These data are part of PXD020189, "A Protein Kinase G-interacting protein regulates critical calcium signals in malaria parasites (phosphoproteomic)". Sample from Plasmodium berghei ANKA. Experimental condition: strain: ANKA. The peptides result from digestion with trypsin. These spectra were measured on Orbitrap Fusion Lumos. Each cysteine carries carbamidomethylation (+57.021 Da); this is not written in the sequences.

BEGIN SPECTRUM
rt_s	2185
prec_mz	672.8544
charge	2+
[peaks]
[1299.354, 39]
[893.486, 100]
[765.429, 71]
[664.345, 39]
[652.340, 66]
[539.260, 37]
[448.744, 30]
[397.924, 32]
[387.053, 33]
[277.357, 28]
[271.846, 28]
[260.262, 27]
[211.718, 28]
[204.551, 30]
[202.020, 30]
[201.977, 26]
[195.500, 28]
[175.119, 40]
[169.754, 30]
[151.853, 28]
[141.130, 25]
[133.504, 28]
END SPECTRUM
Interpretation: LSNHQLISNYR
Chance of being right: 0.99
Molecular formula: C58H93N19O18
Calculated monoisotopic mass: 1343.6946 Da
Precursor error: -0.3 ppm
Protein match: glutamate synthase (NADH) (PBANKA_1009500, A0A509AMP0)
Species: Plasmodium berghei
Neutral mass: 1343.694 Da
Ion assignments: 175.119: y1 +R, 539.260: y4 +SNY, 652.340: y5 +I, 765.429: y6 +L, 893.486: b8, 664.345: parent-NH3++